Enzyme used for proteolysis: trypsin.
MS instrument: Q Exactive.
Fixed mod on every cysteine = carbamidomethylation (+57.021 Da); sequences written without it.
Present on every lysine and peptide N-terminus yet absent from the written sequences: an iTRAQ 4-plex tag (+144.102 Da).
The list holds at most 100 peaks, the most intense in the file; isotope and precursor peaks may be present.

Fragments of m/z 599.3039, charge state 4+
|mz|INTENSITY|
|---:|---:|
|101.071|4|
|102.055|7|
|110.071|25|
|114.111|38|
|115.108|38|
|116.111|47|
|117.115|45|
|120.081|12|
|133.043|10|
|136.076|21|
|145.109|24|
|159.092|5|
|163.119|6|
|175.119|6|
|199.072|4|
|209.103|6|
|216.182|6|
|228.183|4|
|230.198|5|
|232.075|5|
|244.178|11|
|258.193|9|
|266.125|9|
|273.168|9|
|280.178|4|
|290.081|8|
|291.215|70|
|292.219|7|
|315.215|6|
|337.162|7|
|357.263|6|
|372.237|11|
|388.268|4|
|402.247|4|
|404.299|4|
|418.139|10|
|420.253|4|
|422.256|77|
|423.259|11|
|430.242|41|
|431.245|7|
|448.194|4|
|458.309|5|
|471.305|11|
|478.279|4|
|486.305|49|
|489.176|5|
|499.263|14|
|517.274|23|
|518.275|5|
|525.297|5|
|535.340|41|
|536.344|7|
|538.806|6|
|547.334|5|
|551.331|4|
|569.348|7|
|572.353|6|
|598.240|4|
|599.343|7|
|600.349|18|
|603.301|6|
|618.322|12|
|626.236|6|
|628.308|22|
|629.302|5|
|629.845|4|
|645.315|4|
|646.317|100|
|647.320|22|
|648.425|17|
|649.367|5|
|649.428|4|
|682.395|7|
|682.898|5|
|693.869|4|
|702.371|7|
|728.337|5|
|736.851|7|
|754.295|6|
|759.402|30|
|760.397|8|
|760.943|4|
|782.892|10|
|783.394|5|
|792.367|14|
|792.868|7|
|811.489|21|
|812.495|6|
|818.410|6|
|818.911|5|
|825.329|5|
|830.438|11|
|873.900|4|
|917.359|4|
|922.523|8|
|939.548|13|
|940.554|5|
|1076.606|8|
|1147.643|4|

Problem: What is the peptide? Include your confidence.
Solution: VADSELACEQAHQYLIMK
Reliability: 99%

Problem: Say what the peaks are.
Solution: imm(Q) (101.071), imm(E) (102.055), imm(H) (110.071), reporter (114.111), reporter (115.108), reporter (116.111), reporter (117.115), imm(C(cam)) (133.043), imm(Y) (136.076), tag ion (145.109), internal AH (209.103), a1 (216.182), internal AC (232.075), b1 (244.178), internal HQ (266.125), internal CE (290.081), y1 (291.215), y1 M+1 (292.219), b2 (315.215), internal QAH (337.162), a3 (402.247), internal CEQ (418.139), y2 (422.256), y2 M+1 (423.259), b3 (430.242), b3 M+1 (431.245), internal ACEQ (489.176), b4-H2O (499.263), b4 (517.274), b4 M+1 (518.275), y3 (535.340), y3 M+1 (536.344), y7^2 (538.806), a5 (618.322), b5-H2O (628.308), y9-NH3^2 (629.845), b5 (646.317), b5 M+1 (647.320), y4 (648.425), y4 M+1 (649.428), y10-H2O^2 (693.869), b12^2 (728.337), b6 (759.402), y11^2 (782.892), y11^2 M+1 (783.394), b13^2 (792.367), b13^2 M+1 (792.868), y5 (811.489), y5 M+1 (812.495), y12^2 (818.410), y12^2 M+1 (818.911), b7 (830.438), b14^2 (873.900), y6-NH3 (922.523), y6 (939.548), y6 M+1 (940.554), y7 (1076.606), y8 (1147.643)

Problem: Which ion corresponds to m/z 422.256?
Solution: m/z 422.256 is assigned as y2, that is, the last 2 residues (MK), charge 1+.

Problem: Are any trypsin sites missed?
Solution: No site was missed.

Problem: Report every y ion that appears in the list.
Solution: y1, y2, y3, y4, y5, y6, y7, y8, y11 and y12.

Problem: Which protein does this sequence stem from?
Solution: EF-hand calcium-binding domain-containing protein 6 (Efcab6, Q6P1E8), residues 849 to 866.